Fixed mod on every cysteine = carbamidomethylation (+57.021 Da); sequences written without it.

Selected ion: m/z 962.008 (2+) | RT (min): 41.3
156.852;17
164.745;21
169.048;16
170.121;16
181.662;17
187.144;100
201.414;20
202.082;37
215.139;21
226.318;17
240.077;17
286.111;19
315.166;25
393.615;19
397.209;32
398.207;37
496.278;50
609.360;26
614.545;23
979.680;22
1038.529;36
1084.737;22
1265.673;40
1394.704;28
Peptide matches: {"TISNLENIDNLSIVSYK": "90%"}
Chemical formula: C84H139N21O30 | Theoretical neutral mass: 1921.9997 Da | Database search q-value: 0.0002 | Order not shown by the fragments: T1-I2, S3-L5, N7-S12, S15-K17
What each peak is:
156.852;17 [?]
164.745;21 [?]
169.048;16 [?]
170.121;16 [?]
181.662;17 [?]
187.144;100 [a2]
201.414;20 [?]
202.082;37 [int SN]
215.139;21 [b2]
226.318;17 [?]
240.077;17 [?]
286.111;19 [?]
315.166;25 [int ISN]
393.615;19 [?]
397.209;32 [y3]
398.207;37 [b4-H2O]
496.278;50 [y4]
609.360;26 [y5]
614.545;23 [?]
979.680;22 [?]
1038.529;36 [?]
1084.737;22 [?]
1265.673;40 [y11]
1394.704;28 [y12]

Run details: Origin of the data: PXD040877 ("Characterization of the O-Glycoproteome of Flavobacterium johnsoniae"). The sample derives from Flavobacterium johnsoniae UW101. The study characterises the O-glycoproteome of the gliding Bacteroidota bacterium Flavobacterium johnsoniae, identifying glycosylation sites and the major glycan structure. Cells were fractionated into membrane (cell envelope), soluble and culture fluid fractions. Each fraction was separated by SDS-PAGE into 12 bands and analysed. Recorded for this sample: strain: UW101; extract: SDS-PAGE gel bands, trypsin digest. Cleaved with trypsin. Acquisition was done on Orbitrap Fusion Lumos.